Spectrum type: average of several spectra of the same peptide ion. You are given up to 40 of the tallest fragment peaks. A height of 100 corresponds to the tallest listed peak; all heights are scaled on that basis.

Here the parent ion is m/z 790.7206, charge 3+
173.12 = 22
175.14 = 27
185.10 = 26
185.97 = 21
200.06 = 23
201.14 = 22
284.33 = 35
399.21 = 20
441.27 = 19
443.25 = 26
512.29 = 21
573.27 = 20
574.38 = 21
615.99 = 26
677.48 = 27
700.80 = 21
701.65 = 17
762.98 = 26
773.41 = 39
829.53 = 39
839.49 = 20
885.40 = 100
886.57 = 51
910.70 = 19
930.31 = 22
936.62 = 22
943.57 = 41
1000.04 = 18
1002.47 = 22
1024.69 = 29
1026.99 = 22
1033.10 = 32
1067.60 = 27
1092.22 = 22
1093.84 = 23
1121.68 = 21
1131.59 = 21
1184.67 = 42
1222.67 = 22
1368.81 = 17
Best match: LADDALNGVTGLVEYHEHFNR
Conf.: almost certain
Competing matches: none found
Chemical formula: C104H156N30O34 | Calculated mass: 2369.1400 Da | From protein: Uncharacterized N-acetyltransferase YhbS (yhbS, P63417) | Position in protein: 146-166 | Order not fixed by the main ion series: L1-A2, D3-N7, G8-T10, G11-L12, H16-E17, H18-N20
Fragment assignments:
175.14 y1
185.10 b2
573.27 y4
615.99 y9++
700.80 y11++
829.53 y14++
839.49 y6
1002.47 y7
1026.99 y18-H2O++
1093.84 y19++
1131.59 y8
1222.67 b13-NH3
1368.81 b14

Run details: Source organism: Escherichia coli. Fragmentation method: HCD. Fragments were measured at unit resolution, so match them within 0.5 m/z.